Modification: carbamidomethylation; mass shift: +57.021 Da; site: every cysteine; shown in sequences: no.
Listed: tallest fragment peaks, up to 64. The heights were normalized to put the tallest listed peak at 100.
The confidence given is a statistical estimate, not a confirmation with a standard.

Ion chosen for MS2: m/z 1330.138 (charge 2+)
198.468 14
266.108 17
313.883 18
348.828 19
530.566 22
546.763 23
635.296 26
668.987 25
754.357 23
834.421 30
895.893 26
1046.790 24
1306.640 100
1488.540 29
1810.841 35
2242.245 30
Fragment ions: 834.421 = y7; 1306.640 = y11; 1810.841 = y15
Best match: ITNEMFIQM[+15.9949]TQPIFDSLMNVDR [0.55]
Neutral mass: 2658.261 Da

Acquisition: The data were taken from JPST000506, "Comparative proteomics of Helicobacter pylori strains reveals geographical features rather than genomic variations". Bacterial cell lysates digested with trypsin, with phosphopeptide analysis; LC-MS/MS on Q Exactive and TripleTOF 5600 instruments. Experimental condition: organism: Helicobacter pylori. Protein digestion was performed with trypsin.